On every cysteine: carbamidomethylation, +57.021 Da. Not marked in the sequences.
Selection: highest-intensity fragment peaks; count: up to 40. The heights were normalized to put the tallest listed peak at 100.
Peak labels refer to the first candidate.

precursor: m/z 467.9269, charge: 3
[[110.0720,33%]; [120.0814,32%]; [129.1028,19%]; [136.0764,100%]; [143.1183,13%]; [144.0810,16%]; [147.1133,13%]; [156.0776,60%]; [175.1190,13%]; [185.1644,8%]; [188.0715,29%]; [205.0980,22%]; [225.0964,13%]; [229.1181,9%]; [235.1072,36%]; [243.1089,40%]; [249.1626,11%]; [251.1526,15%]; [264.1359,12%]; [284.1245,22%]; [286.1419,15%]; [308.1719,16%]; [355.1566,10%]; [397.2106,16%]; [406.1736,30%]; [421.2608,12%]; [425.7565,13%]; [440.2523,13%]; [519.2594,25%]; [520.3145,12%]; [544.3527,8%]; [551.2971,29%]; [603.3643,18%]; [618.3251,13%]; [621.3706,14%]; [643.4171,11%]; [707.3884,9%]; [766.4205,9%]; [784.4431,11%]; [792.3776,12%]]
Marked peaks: 110.0720 Imm-H, 136.0764 Imm-Y, 156.0776 y1, 225.0964 y2-H2O, 243.1089 y2, 251.1526 b2, 308.1719 b3, 406.1736 y3, 421.2608 b4, 519.2594 y4, 520.3145 b5, 603.3643 b6-H2O, 618.3251 y5, 621.3706 b6, 766.4205 b7-H2O, 784.4431 b7
Candidates: {"LHGLVTYVIYSH": "99%"}
Formula: C67H100N16O17
Error: +9.7 ppm
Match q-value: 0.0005
Organism: Homo sapiens
Termini: one end was not made by the enzyme
Order not shown by the fragments: L1-H2

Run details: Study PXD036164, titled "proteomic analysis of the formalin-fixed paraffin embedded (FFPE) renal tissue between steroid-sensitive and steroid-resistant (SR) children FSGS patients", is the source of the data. The sample under study is from Homo sapiens. Experimental condition: material: kidney biopsy, formalin-fixed paraffin-embedded; clinical group: focal segmental glomerulosclerosis (children). The peptides result from digestion with trypsin. Fragmentation was carried out by HCD, with Q Exactive HF as the instrument.